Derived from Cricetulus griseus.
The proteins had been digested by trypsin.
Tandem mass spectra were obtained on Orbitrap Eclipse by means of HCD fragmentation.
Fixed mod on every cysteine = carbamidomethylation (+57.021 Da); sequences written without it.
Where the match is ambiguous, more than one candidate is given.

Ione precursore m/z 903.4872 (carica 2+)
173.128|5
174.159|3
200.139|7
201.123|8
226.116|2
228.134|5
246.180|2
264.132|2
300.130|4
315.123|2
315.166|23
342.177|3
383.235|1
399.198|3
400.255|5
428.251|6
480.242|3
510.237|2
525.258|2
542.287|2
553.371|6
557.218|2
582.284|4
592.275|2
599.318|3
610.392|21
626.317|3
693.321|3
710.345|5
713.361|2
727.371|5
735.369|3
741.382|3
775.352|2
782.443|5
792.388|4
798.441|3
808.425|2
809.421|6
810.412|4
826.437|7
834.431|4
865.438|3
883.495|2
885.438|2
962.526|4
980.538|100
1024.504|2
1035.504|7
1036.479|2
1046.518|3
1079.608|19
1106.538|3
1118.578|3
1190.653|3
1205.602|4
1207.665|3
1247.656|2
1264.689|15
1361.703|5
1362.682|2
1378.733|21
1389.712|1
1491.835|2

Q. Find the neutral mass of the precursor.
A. 1804.960 Da, i.e. (m/z − 1.00728) × 2.

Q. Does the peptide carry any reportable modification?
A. Negative.

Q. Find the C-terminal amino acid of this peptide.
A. Lysine (K).

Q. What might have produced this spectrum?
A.
#1 SLNINGQVPTGDGPPLVK - 99%

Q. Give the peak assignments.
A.
y10 980.538
b3 315.166
y14 1378.733
y6 610.392
y11 1079.608
y13 1264.689
b2 201.123
b8 826.437
int LN-CO 200.139
b8-NH3 809.421
y5 553.371
b4 428.251
a4 400.255
int LN 228.134
a2 173.128
b7-NH3 710.345
b7 727.371
y14-NH3 1361.703
y8 782.443
y10-H2O 962.526
int NGQ 300.130
b6-NH3 582.284
y12 1207.665
y12-NH3 1190.653
b6 599.318
int NING 399.198
int NIN 342.177
a8 798.441
y15 1491.835
b8-H2O 808.425
b5 542.287
y2 246.180
y9 883.495
y13-NH3 1247.656
b5-NH3 525.258

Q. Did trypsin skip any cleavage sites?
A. Zero missed sites.

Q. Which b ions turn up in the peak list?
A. b2, b3, b4, b5, b6, b7 and b8.

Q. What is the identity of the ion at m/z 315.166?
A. Identity of m/z 315.166: b3 - the first 3 residues (SLN), charge 1+.